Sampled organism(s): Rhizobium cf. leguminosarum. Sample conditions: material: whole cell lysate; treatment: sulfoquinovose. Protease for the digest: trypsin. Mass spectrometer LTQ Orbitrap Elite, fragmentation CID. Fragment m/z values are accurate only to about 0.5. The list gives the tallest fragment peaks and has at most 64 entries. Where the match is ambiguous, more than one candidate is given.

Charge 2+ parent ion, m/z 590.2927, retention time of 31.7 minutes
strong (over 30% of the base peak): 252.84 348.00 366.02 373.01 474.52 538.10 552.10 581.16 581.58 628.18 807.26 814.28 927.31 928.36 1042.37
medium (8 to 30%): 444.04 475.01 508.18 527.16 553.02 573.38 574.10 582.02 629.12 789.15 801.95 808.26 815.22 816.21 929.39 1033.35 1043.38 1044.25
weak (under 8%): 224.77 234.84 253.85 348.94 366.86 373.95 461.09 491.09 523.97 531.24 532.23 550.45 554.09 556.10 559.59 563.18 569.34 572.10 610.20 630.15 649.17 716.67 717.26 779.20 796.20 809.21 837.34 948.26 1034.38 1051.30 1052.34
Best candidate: HDIWPSAPEK
Estimated probability: 99%
Molecular formula: C54H78N14O16; Precursor error: -1.0 ppm; Share of listed intensity explained: 65%; Cleavages seen: 8 of 9; Measured neutral mass: 1178.571 Da; Order not shown by the fragments: P8-E9
Peak labels: 252.84 (b2), 348.00 (b3-H2O), 366.02 (b3), 366.86 (b3 isotope), 373.01 (y3), 373.95 (y3 isotope), 444.04 (y4), 531.24 (y5), 552.10 (b4), 553.02 (b4 isotope), 581.16 (precursor-H2O++), 610.20 (y6-H2O), 628.18 (y6), 629.12 (y6 isotope), 649.17 (b5), 779.20 (a7), 789.15 (b7-H2O), 796.20 (y7-H2O), 807.26 (b7), 808.26 (b7 isotope), 814.28 (y7), 815.22 (y7 isotope), 927.31 (y8), 928.36 (y8 isotope), 1033.35 (b9), 1034.38 (b9 isotope), 1042.37 (y9), 1043.38 (y9 isotope)